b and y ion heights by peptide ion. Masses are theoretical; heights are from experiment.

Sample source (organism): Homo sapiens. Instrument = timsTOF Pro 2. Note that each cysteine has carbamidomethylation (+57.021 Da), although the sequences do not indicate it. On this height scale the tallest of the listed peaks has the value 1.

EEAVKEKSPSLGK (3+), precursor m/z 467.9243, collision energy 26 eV
317.218 = 0.84 y3 / 404.250 = 0.75 y4 / 451.235 = 1.00 b8²⁺ / 487.287 = 0.54 y9²⁺ / 501.303 = 0.56 y5
536.822 = 0.62 y10²⁺ / 572.340 = 0.96 y11²⁺ / 588.335 = 0.46 y6 / 636.862 = 0.62 y12²⁺ / 716.430 = 0.40 y7
845.473 = 0.60 y8 / 973.568 = 0.57 y9

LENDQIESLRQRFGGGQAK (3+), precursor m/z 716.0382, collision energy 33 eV
243.134 = 0.43 b2 / 357.177 = 0.34 b3 / 472.204 = 0.58 b4 / 600.262 = 0.62 b5 / 652.863 = 0.48 y12²⁺
664.341 = 0.36 y7 / 713.346 = 0.38 b6 / 717.384 = 0.71 y13²⁺ / 773.926 = 0.67 y14²⁺ / 837.955 = 0.64 y15²⁺
895.469 = 0.40 y16²⁺ / 952.490 = 1.00 y17²⁺ / 964.982 = 0.41 b17²⁺ / 1000.501 = 0.37 b18²⁺ / 1017.012 = 0.42 y18²⁺
1326.665 = 0.15 b11

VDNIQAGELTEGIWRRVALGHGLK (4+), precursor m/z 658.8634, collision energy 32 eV
215.103 = 0.15 b2 / 260.197 = 0.16 y2 / 317.218 = 0.30 y3 / 329.146 = 1.00 b3 / 442.230 = 0.32 b4
454.277 = 0.06 y4 / 475.798 = 0.11 y9²⁺ / 570.288 = 0.15 b5 / 624.383 = 0.08 y6 / 641.325 = 0.14 b6
695.420 = 0.09 y7 / 731.941 = 0.13 y13²⁺ / 794.488 = 0.10 y8 / 796.463 = 0.16 y14²⁺ / 827.389 = 0.07 b8
846.986 = 0.33 y15²⁺ / 903.529 = 0.18 y16²⁺ / 940.473 = 0.07 b9 / 968.050 = 0.15 y17²⁺ / 996.560 = 0.56 y18²⁺
1032.079 = 0.64 y19²⁺ / 1041.521 = 0.12 b10 / 1096.108 = 0.39 y20²⁺ / 1152.650 = 0.09 y21²⁺ / 1158.614 = 0.08 b21²⁺

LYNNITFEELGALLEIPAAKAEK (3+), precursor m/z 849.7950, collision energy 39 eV
347.193 = 0.47 y3 / 391.198 = 0.60 b3 / 414.253 = 0.43 y8²⁺ / 475.287 = 0.47 y4 / 505.241 = 0.39 b4
535.316 = 0.38 y10²⁺ / 591.858 = 0.59 y11²⁺ / 617.362 = 0.44 y6 / 618.325 = 0.41 b5 / 655.888 = 0.45 y13²⁺
714.414 = 0.43 y7 / 776.951 = 0.53 y15²⁺ / 827.499 = 0.37 y8 / 841.472 = 0.32 y16²⁺ / 866.441 = 0.05 b7
915.006 = 0.57 y17²⁺ / 956.541 = 0.53 y9 / 965.530 = 1.00 y18²⁺ / 1022.072 = 0.38 y19²⁺ / 1069.625 = 0.25 y10
1079.094 = 0.43 y20²⁺ / 1124.526 = 0.15 b9 / 1136.115 = 0.44 y21²⁺ / 1136.615 = 0.39 b21²⁺ / 1182.709 = 0.36 y11
1253.746 = 0.28 y12 / 1310.768 = 0.17 y13 / 1478.753 = 0.20 b13 / 1552.895 = 0.36 y15 / 1591.837 = 0.18 b14

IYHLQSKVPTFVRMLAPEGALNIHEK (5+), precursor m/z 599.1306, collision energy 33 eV
276.155 = 0.32 y2 / 277.155 = 0.27 b2 / 377.216 = 0.45 y6²⁺ / 413.214 = 0.51 y3 / 414.214 = 0.88 b3
435.745 = 0.59 b7²⁺ / 441.246 = 0.63 y8²⁺ / 485.279 = 0.59 b8²⁺ / 526.298 = 0.29 y4 / 527.298 = 0.27 b4
533.806 = 0.59 b9²⁺ / 554.293 = 1.00 y10²⁺ / 584.330 = 0.34 b10²⁺ / 589.812 = 0.63 y11²⁺ / 640.341 = 0.53 y5
646.354 = 0.46 y12²⁺ / 655.356 = 0.54 b5 / 657.864 = 0.52 b11²⁺ / 742.388 = 0.49 b6 / 753.425 = 0.97 y6
789.925 = 0.38 y14²⁺ / 824.462 = 0.05 y7 / 839.459 = 0.14 y15²⁺ / 850.969 = 0.43 b14²⁺ / 870.483 = 0.38 b7
881.484 = 0.61 y8 / 907.511 = 0.32 b15²⁺ / 912.993 = 0.22 y16²⁺ / 943.029 = 0.65 b16²⁺ / 963.517 = 0.38 y17²⁺
969.552 = 0.46 b8 / 1010.527 = 0.51 y9 / 1012.043 = 0.27 y18²⁺ / 1084.588 = 0.58 b19²⁺ / 1107.579 = 0.32 y10
1120.106 = 0.19 b20²⁺

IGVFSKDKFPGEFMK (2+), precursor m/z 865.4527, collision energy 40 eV
425.222 = 1.00 y3 / 611.286 = 0.72 y5 / 708.339 = 0.38 y6 / 747.404 = 0.37 b7 / 855.407 = 0.33 y7
875.499 = 0.42 b8 / 983.502 = 0.35 y8 / 1022.567 = 0.24 b9 / 1098.529 = 0.33 y9 / 1305.684 = 0.44 b12
1452.752 = 0.45 b13

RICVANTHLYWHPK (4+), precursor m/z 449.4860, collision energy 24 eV
215.615 = 0.46 b3²⁺ / 244.166 = 0.55 y2 / 270.192 = 0.32 b2 / 430.223 = 0.66 b3 / 476.743 = 0.38 b8²⁺
490.759 = 1.00 y7²⁺ / 529.292 = 0.38 b4 / 533.285 = 0.52 b9²⁺ / 541.283 = 0.56 y8²⁺ / 567.304 = 0.33 y4
598.304 = 0.55 y9²⁺ / 600.329 = 0.24 b5 / 633.823 = 0.69 y10²⁺ / 683.357 = 0.76 y11²⁺ / 730.367 = 0.18 y5
843.451 = 0.32 y6 / 980.510 = 0.22 y7 / 1081.558 = 0.21 y8

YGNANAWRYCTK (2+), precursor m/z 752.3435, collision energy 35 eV
406.172 = 0.91 b4 / 571.254 = 0.74 y4 / 591.252 = 0.66 b6 / 727.356 = 0.88 y5 / 777.331 = 0.96 b7
913.435 = 0.55 y6 / 933.433 = 0.73 b8 / 1096.496 = 0.65 b9 / 1169.552 = 1.00 y9 / 1256.527 = 0.50 b10

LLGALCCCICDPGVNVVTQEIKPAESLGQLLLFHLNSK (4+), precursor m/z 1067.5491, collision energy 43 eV
284.197 = 0.66 b3 / 355.234 = 0.61 b4 / 461.272 = 0.63 y4 / 468.318 = 0.41 b5 / 598.331 = 1.00 y5
628.349 = 0.44 b6 / 745.399 = 0.34 y6 / 788.379 = 0.34 b7 / 858.483 = 0.37 y7 / 883.994 = 0.72 y16²⁺
948.410 = 0.52 b8 / 971.567 = 0.69 y8 / 1061.494 = 0.44 b9 / 1069.104 = 0.60 y19²⁺ / 1084.651 = 0.69 y9
1183.658 = 0.83 y21²⁺ / 1221.525 = 0.23 b10 / 1233.192 = 0.37 y22²⁺ / 1282.726 = 0.75 y23²⁺ / 1336.552 = 0.52 b11
1389.282 = 0.60 y25²⁺ / 1399.671 = 0.50 b25²⁺

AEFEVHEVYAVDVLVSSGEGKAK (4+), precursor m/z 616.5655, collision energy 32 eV
403.266 = 0.65 y4 / 431.735 = 1.00 y9²⁺ / 471.222 = 0.69 b8²⁺ / 532.309 = 0.74 y5 / 552.753 = 0.50 b9²⁺
589.330 = 0.52 y6 / 644.859 = 0.84 y13²⁺ / 676.362 = 0.53 y7 / 763.394 = 0.81 y8 / 842.368 = 0.60 b7
862.463 = 0.98 y9 / 941.436 = 0.56 b8 / 966.473 = 0.65 b18²⁺ / 975.547 = 0.44 y10 / 1104.500 = 0.70 b9
1175.537 = 0.38 b10 / 1189.642 = 0.40 y12

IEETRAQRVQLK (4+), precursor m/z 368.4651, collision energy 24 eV
243.134 = 0.78 b2 / 260.197 = 0.83 y2 / 421.764 = 0.66 y7²⁺ / 487.324 = 0.62 y4 / 542.299 = 0.84 b9²⁺
550.338 = 0.65 y9²⁺ / 606.328 = 1.00 b10²⁺ / 614.860 = 0.91 y10²⁺ / 643.425 = 0.65 y5 / 679.381 = 0.74 y11²⁺
771.484 = 0.38 y6 / 842.521 = 0.45 y7

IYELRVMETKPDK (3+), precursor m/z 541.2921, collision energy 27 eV
262.140 = 0.20 y2 / 277.155 = 0.17 b2 / 359.193 = 0.19 y3 / 406.197 = 0.13 b3 / 487.287 = 0.19 y4
588.335 = 0.10 y5 / 608.840 = 0.20 y10²⁺ / 632.342 = 0.26 b10²⁺ / 673.361 = 0.77 y11²⁺ / 675.382 = 0.22 b5
680.868 = 0.23 b11²⁺ / 717.378 = 0.15 y6 / 738.382 = 0.22 b12²⁺ / 754.893 = 1.00 y12²⁺ / 774.451 = 0.16 b6
848.418 = 0.16 y7 / 905.491 = 0.15 b7 / 1034.534 = 0.13 b8